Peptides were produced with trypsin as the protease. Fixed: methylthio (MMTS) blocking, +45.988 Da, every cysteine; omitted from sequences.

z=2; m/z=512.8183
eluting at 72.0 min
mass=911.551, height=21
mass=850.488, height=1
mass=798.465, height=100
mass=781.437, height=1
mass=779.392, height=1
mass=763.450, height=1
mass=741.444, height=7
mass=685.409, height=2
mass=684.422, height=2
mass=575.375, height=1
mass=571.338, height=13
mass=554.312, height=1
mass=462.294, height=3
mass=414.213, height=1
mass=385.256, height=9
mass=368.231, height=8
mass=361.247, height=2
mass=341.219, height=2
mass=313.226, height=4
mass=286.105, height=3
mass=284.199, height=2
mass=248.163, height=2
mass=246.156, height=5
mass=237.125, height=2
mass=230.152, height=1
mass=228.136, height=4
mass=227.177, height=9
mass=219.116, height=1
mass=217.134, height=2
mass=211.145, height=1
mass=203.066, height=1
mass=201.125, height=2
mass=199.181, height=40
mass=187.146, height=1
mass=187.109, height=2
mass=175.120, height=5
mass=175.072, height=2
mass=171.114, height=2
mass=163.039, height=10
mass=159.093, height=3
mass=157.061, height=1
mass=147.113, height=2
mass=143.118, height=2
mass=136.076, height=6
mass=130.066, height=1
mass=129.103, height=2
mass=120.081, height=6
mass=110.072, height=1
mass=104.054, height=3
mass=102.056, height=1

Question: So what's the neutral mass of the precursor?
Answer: 1023.622 Da, calculated as (m/z − 1.00728) × 2.

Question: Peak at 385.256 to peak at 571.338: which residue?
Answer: That is a gap of 186.082, so it matches tryptophan (W) (residue mass 186.079).

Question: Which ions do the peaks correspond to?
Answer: 175.12 = y1 +R, 385.26 = y3 +PI, 571.34 = y4 +W, 684.42 = y5 +L, 741.44 = y6 +G, 798.47 = y7 +G, 911.55 = y8 +L, 227.18 = b2 +IL, 284.20 = b3 +G, 341.22 = b4 +G, 368.23 = y3-17, 554.31 = y4-17, 781.44 = y7-17, 199.18 = a2, 313.23 = a4, 143.12 = internal LG-28, 171.11 = internal LG, 211.15 = internal PI, 228.14 = internal LGG, 414.21 = internal GGLW, 159.09 = immonium W

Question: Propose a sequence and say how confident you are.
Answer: ILGGLWPIR
Reliability: high
Runners-up: -

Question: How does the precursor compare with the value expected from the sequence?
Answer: With a calculated m/z of 512.8187, the error comes to -0.9 ppm.